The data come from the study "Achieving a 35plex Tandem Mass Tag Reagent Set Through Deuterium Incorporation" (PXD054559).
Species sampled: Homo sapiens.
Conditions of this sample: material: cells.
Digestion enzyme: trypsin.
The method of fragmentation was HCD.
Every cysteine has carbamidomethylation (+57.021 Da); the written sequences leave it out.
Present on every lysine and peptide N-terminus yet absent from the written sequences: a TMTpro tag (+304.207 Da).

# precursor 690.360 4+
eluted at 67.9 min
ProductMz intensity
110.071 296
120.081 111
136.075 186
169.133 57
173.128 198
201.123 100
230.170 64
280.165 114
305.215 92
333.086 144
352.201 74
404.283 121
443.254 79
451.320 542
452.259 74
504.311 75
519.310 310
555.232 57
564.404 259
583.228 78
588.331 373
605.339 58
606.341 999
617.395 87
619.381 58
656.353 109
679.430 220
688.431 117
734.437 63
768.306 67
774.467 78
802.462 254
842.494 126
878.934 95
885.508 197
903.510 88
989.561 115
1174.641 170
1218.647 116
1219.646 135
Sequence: VDSPVTVCGDIHGQFYDLK
Estimated confidence: probable
PTMs: only the fixed ones; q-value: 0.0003; Source protein: Serine/threonine-protein phosphatase 4 catalytic subunit (PPP4C, P60510); Position in protein: 45-63; Organism: Homo sapiens; Stretches of unproven order: P4-V5, C8-I11, G13-Q14
Peak identities: b3 at 606.341, y1 at 451.320, b3-H2O at 588.331, b2 at 519.310, imm(H) at 110.071, y2 at 564.404, b5 at 802.462, y3 at 679.430, internal VT-CO at 173.128, b6-H2O at 885.508, imm(Y) at 136.075, y7 at 1174.641, internal CGD at 333.086, y4 at 842.494, b1 at 404.283, y5 at 989.561, imm(F) at 120.081, y8++ at 656.353, internal VT at 201.123, y12++ at 878.934, whole tag at 305.215, b6 at 903.510, a5 at 774.467